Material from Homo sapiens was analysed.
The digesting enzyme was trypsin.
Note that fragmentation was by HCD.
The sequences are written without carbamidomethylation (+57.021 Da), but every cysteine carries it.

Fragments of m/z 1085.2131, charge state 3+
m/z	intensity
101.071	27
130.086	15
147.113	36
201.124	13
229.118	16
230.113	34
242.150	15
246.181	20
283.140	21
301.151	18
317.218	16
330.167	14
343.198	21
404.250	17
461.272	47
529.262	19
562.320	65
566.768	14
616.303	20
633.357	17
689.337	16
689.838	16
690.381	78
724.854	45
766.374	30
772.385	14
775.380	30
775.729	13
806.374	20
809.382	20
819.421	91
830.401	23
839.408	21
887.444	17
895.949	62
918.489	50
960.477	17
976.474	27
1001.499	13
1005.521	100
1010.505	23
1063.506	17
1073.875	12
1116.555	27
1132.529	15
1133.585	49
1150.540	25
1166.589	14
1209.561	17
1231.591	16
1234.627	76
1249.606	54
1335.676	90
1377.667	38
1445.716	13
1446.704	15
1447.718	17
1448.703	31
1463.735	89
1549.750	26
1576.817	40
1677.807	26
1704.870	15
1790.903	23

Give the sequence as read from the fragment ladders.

Neutral precursor mass: 3252.617 Da, from m/z 1085.2131 at charge 3+.

y series | from C-terminus | start H2O + H+ (19.018):
y1 147.113: +128.095 = K
y2 246.181: +99.068 = V
y3 317.218: +71.037 = A
y4 404.250: +87.032 = S
y5 461.272: +57.022 = G
y6 562.320: +101.048 = T
y7 633.357: +71.037 = A
y8 690.381: +57.024 = G
y9 819.421: +129.040 = E
y10 918.489: +99.068 = V
y11 1005.521: +87.032 = S
y12 1133.585: +128.064 = Q
y13 1234.627: +101.042 = T
y14 1335.676: +101.049 = T
y15 1463.735: +128.059 = Q
y16 1576.817: +113.082 = L/I
y17 1704.870: +128.053 = Q
Mass difference, last y ion to MH+: 1548.75 = a gap of unknown composition

Take a proton (1.007) as the start and read the b series from the N-terminus:
b2 229.118: +228.111 = a gap (could be D + L/I, or E + V, or M + P, in either order)
b3 330.167: +101.049 = T
b5 529.262: +199.095 = a gap (could be A + Q, in either order)
b7 772.385: +243.123 = a gap (could be D + K, or R + S, in either order)
b9 976.474: +204.089 = a gap (could be F + G, in either order)
b10 1063.506: +87.032 = S
b11 1150.540: +87.034 = S
b12 1249.606: +99.066 = V
b13 1377.667: +128.061 = Q
b14 1448.703: +71.036 = A
b15 1549.750: +101.047 = T
b16 1677.807: +128.057 = Q
b17 1790.903: +113.096 = L/I

From these steps alone: <228.111>T<199.095><243.123><204.089>SSVQATQLQTTQSVEGATGSAVK. Read L as L or I.

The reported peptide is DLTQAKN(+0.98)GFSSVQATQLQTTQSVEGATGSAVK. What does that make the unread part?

228.111 Da is DL, whose residues add up to 228.111.
199.095 Da is QA, whose residues add up to 199.096.
243.123 Da is KN(+0.98), whose residues add up to 243.122.
204.089 Da is GF, whose residues add up to 204.090.
Its calculated mass is 3252.611 Da, and the precursor gives 3252.617.

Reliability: high, 98%
Identified fragments: 147.113: y1 | 246.181: y2 | 317.218: y3 | 404.250: y4 | 461.272: y5 | 562.320: y6 | 633.357: y7 | 690.381: y8 | 819.421: y9 | 918.489: y10 | 1005.521: y11 | 1133.585: y12 | 1234.627: y13 | 1335.676: y14 | 1463.735: y15 | 1576.817: y16 | 1704.870: y17 | 229.118: b2 | 330.167: b3 | 529.262: b5 | 772.385: b7 | 976.474: b9 | 1063.506: b10 | 1150.540: b11 | 1249.606: b12 | 1377.667: b13 | 689.337: b13^2+ | 1448.703: b14 | 724.854: b14^2+ | 1549.750: b15 | 775.380: b15^2+ | 1677.807: b16 | 839.408: b16^2+ | 1790.903: b17 | 895.949: b17^2+ | 1010.505: b19^2+ | 130.086: y1-17 | 1116.555: y12-17 | 1445.716: y15-18 | 1446.704: y15-17 | 1132.529: b11-18 | 566.768: b11-18^2+ | 1231.591: b12-18 | 616.303: b12-18^2+ | 766.374: b15-18^2+ | 830.401: b16-18^2+ | 887.444: b17-17^2+ | 1001.499: b19-18^2+ | 201.124: a2 | 230.113: internal TQ | 242.150: internal QL | 283.140: internal TQA-18 | 301.151: internal TQA | 343.198: internal LTQ | 101.071: Imm-Q | 689.838: b13^2+ isotope | 1447.718: y15-17 isotope